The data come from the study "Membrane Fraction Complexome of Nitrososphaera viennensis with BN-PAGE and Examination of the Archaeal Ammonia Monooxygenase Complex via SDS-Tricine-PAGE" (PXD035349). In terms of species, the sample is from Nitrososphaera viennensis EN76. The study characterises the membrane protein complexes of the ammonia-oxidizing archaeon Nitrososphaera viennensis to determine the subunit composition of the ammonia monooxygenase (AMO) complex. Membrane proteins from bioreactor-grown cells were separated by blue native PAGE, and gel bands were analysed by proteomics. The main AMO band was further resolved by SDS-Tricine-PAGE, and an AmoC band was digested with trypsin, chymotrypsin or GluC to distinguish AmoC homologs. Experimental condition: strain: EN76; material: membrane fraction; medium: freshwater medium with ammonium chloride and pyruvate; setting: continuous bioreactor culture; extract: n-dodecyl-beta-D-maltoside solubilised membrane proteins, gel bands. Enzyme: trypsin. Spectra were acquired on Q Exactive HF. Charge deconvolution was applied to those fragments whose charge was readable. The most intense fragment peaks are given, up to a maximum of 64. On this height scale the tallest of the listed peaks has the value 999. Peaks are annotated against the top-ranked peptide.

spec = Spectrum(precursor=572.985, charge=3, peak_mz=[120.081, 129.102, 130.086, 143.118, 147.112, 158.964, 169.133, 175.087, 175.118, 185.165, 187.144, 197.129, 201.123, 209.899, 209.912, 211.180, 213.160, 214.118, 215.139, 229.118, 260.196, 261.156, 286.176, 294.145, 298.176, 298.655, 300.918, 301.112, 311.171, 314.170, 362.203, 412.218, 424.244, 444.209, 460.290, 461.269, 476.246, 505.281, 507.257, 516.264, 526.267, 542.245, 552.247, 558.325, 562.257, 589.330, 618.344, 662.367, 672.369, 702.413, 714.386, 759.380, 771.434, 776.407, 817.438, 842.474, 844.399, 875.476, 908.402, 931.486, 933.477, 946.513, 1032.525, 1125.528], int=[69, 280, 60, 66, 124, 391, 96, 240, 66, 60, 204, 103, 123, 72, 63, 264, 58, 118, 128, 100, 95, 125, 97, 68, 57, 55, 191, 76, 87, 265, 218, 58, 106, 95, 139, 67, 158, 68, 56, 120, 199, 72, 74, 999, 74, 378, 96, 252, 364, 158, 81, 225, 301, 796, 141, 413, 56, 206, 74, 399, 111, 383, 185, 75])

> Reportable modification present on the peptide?
Modified: yes (oxidation on W5).

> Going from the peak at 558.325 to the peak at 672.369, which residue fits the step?
Here the gap is 114.044, a match for asparagine (N) with its residue mass of 114.043.

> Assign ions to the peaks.
mz,ion
120.081,imm(F)
129.102,y1-H2O+
130.086,y1-NH3+
147.112,y1+
169.133,internal-PV-CO
197.129,internal-PV
201.123,internal-VT
214.118,internal-NV
261.156,y2+
298.176,internal-PVT
311.171,internal-VNP
362.203,y3+
412.218,internal-NPVT
460.290,b4+
461.269,y4+
558.325,y5+
662.367,b5+
672.369,y6+
759.380,b6-NH3+
771.434,y7+
776.407,b6+
842.474,y8+
875.476,b7+
946.513,b8+

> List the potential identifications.
KLFAW[+15.9949]NVAVNPVTNK
Est. probability: 0.90
Runners-up: n/a

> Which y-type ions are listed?
y1, y2, y3, y4, y5, y6, y7 and y8.